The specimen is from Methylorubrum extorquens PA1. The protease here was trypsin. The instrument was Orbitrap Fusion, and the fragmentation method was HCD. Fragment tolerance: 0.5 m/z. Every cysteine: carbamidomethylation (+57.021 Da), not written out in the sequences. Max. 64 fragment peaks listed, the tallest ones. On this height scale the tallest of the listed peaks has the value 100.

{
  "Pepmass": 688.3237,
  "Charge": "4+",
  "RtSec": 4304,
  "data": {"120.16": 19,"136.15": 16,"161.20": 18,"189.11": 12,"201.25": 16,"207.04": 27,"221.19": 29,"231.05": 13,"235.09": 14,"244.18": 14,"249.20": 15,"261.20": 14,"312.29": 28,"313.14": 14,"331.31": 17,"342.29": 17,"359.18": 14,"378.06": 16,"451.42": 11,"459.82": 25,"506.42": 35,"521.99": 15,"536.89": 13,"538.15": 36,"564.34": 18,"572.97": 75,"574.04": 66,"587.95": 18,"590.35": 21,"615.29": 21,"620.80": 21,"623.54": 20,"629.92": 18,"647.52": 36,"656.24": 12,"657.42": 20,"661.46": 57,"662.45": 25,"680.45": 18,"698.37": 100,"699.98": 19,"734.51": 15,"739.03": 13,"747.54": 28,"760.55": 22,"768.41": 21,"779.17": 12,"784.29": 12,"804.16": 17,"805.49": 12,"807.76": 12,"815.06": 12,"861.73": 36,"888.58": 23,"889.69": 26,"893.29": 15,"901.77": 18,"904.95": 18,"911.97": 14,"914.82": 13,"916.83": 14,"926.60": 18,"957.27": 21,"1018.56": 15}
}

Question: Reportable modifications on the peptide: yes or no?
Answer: None to report.

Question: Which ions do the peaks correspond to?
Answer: 120.16 is imm(F), 136.15 is imm(Y), 161.20 is a2, 312.29 is y2, 331.31 is y5(2+), 451.42 is b8(2+), 572.97 is b10(2+), 590.35 is y4, 623.54 is b6, 647.52 is y11(2+), 661.46 is y5, 662.45 is y5+i, 747.54 is y13(2+), 760.55 is y6, 804.16 is y14(2+), 861.73 is y15(2+), 888.58 is y8

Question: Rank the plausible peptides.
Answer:
- TSPHSLYDQDLVTFEEGAVAYDHR | confident

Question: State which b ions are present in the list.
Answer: b6, b8 and b10.